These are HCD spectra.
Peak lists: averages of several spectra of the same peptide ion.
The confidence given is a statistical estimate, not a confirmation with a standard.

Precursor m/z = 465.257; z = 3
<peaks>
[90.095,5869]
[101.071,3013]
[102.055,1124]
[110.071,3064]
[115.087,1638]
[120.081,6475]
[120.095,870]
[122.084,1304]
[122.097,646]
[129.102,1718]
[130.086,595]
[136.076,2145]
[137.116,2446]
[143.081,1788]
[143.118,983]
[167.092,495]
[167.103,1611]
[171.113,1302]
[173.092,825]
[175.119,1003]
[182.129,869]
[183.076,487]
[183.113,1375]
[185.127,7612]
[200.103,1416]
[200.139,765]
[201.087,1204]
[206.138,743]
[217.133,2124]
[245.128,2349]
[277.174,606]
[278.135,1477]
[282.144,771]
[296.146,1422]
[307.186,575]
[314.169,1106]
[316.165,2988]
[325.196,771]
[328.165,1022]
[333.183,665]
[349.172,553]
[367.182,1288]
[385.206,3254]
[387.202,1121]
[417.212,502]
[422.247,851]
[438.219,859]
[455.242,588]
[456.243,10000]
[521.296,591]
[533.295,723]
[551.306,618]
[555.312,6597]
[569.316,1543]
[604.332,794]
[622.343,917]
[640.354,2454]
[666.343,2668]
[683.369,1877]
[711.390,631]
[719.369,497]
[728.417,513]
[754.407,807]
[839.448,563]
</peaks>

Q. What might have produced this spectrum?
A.
1) K[Label:13C(6)15N(2)]STPFAAQVAAER[Label:13C(6)15N(4)] (99%)

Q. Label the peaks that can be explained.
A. 101.07 = imm(Q), 102.06 = imm(E), 115.09 = AA-CO internal, 120.08 = imm(F), 143.08 = AA internal, 143.12 = VA-CO internal, 171.11 = VA internal, 173.09 = AE-CO internal, 183.08 = AE-H2O internal, 185.13 = y1, 200.10 = AQ internal, 201.09 = AE internal, 206.14 = b2-H2O, 217.13 = PF-CO internal, 245.13 = PF internal, 307.19 = b3-H2O, 314.17 = y2, 316.17 = PFA internal, 325.20 = b3, 333.18 = y6-H2O^2, 385.21 = y3, 387.20 = PFAA internal, 417.21 = TPFA internal, 422.25 = b4, 456.24 = y4, 551.31 = b5-H2O, 555.31 = y5, 569.32 = b5, 622.34 = b6-H2O, 640.35 = b6, 666.34 = y6-NH3, 683.37 = y6, 711.39 = b7, 754.41 = y7, 839.45 = b8